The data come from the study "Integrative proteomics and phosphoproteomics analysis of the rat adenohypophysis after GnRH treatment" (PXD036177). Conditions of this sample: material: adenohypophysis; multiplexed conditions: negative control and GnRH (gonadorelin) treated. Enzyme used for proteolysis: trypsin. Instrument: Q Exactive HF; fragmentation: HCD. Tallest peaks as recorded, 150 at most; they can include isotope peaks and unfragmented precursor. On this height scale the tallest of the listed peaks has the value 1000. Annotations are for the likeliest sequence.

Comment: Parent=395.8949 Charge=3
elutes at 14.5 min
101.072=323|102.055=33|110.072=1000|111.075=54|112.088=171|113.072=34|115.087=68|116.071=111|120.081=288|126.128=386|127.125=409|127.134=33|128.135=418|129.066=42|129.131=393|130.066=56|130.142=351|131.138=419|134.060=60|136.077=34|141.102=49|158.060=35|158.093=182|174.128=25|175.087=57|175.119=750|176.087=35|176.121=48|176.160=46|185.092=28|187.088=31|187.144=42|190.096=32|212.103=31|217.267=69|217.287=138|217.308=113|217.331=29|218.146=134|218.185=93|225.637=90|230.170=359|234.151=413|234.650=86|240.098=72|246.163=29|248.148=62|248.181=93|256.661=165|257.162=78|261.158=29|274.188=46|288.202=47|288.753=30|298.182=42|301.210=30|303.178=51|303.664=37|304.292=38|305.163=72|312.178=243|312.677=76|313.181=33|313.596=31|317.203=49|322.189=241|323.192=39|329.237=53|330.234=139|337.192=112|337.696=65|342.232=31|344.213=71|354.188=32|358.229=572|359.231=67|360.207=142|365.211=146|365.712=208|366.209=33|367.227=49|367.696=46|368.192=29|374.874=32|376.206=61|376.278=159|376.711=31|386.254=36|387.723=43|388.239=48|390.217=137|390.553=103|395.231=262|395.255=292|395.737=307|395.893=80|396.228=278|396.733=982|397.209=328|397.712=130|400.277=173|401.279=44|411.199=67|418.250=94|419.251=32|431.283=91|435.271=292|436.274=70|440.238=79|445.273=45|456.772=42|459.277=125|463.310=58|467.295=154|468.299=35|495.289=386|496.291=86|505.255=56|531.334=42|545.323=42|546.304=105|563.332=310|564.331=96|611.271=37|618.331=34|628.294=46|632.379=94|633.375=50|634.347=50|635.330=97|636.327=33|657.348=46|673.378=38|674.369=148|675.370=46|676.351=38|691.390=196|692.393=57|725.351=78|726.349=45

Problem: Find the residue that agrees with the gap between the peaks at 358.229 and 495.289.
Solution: The peaks are 137.060 apart, matching histidine (H) with residue mass 137.059.

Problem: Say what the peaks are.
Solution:
y1 +R	175.119
y2 +F	322.189
y3 +L	435.271
y4 +Q	563.332
y5 +Q	691.390
b1 +(+229.16)-Q	358.229
b2 +H	495.289
b2 2+	248.148
b3 2+ +Q	312.178
b4 2+ +Q	376.206
y1-NH3	158.093
y2-NH3	305.163
y3-NH3	418.250
y4-H2O	545.323
y4-NH3	546.304
y5-NH3	674.369
b3-NH3 2+	303.664
b4-NH3 2+	367.696
a1	330.234
a2	467.295
parent-NH3 3+	390.217
parent 3+	395.893
int(LF)	261.158
Imm-Q	101.072
Imm-H	110.072
Imm-R-NH3	112.088
Imm-F	120.081
tag ion	230.170
tag reporter	126.128
tag reporter	127.125
tag reporter	127.134
tag reporter	128.135
tag reporter	129.131
tag reporter	130.142
tag reporter	131.138
Imm-H isotope	111.075
y1 isotope	176.121
b3 2+ isotope	312.677
b3 2+ 2nd isotope	313.181
y2 isotope	323.192
b1 isotope	359.231
b4 2+ isotope	376.711
parent-NH3 3+ isotope	390.553
y3-NH3 isotope	419.251
y3 isotope	436.274
a2 isotope	468.299
b2 isotope	496.291
y4 isotope	564.331
y5-NH3 isotope	675.370
y5 isotope	692.393

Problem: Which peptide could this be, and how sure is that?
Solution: (+229.16)-QHQQLFR (almost certain)